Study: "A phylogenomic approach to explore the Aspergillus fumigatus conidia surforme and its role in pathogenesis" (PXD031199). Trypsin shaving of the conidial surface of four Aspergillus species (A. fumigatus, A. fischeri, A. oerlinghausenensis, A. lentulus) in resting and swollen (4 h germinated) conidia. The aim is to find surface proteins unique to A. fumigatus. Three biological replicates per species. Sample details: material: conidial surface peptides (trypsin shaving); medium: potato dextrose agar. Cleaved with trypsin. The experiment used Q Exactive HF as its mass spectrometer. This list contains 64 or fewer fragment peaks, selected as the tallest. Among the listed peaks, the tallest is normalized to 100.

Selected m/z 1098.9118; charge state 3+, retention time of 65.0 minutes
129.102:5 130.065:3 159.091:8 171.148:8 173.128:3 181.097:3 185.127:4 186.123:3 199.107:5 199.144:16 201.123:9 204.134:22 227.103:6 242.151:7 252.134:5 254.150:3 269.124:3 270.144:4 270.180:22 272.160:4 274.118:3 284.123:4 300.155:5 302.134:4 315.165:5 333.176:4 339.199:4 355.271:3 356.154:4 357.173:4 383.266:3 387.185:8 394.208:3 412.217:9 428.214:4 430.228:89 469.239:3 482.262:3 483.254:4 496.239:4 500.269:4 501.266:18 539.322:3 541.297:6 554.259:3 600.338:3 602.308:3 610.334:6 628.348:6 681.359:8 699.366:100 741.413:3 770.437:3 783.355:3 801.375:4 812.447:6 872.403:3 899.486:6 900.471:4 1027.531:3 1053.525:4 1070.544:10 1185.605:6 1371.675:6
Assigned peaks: 204.134 [y2] | 333.176 [y3] | 430.228 [y4] | 501.266 [y5] | 602.308 [y6] | 699.366 [y7] | 812.447 [y8] | 899.486 [y9] | 1027.531 [y10] | 1185.605 [y12] | 1371.675 [y13] | 199.144 [b2] | 270.180 [b3] | 383.266 [b4] | 770.437 [b9] | 1070.544 [b12] | 129.102 [y1-H2O] | 186.123 [y2-H2O] | 315.165 [y3-H2O] | 412.217 [y4-H2O] | 483.254 [y5-H2O] | 681.359 [y7-H2O] | 539.322 [b6-H2O] | 1053.525 [b12-NH3] | 171.148 [a2] | 355.271 [a4] | 173.128 [int. LS-CO] | 181.097 [int. PT-H2O] | 185.127 [int. AL] | 199.107 [int. PT] | 201.123 [int. LS] | 227.103 [int. PE] | 242.151 [int. LQ] | 252.134 [int. PTA-H2O] | 254.150 [int. ALS-H2O] | 270.144 [int. PTA] | 272.160 [int. ALS] | 274.118 [int. WS] | 284.123 [int. PEG] | 300.155 [int. IAD] | 357.173 [int. DLQ] | 387.185 [int. SIAD] | 428.214 [int. ADLQ] | 496.239 [int. PTAPE] | 159.091 [W immonium]
Leading candidate: VVALSSAAADNAISIADLQIWSAQSIPTAPEGK
Chance of being right: 99%
Molecular formula: C145H236N38O49; Error: -0.2 ppm; Backbone bonds with an ion: 16 of 32; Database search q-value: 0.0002; Stretches of unproven order: S5-A9, D10-A12, I13-I20, S22-A23, G32-K33